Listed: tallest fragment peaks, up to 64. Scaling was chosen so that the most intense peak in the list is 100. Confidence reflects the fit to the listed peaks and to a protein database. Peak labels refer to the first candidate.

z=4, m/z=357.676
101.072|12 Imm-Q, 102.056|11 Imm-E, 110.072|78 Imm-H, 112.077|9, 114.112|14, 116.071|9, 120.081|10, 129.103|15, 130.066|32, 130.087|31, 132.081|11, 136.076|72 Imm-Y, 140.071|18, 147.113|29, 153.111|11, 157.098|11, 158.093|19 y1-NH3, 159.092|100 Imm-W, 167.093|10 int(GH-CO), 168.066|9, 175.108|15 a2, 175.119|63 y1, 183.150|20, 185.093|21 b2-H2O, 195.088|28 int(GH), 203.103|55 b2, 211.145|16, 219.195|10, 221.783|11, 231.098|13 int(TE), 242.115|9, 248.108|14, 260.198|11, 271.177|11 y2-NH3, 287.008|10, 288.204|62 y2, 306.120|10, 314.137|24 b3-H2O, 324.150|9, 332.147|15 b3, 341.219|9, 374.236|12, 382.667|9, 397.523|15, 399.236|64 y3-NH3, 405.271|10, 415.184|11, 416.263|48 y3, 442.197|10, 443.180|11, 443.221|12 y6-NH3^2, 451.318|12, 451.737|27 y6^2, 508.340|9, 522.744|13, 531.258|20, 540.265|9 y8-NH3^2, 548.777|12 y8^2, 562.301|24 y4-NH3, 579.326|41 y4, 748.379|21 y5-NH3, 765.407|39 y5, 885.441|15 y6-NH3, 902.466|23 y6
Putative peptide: TTEGHHWYQLR [0.99]
PTMs: none | Formula: C64H90N20O18 | Bond coverage: 8 of 10 | From protein: Sterol 26-hydroxylase, mitochondrial (CYP27A1, Q02318) | Residues: 148-158 | Measured neutral mass: 1426.675 Da | Residues the ladder does not order: G4-H5

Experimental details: Taxon: Homo sapiens. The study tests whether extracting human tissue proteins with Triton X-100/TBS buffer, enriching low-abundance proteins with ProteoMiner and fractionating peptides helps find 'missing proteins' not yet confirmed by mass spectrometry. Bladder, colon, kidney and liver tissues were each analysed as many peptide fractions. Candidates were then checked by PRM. Sample conditions: material: kidney tissue; method: LC-MS/MS, Q Exactive HF. Method used for fragmentation: HCD.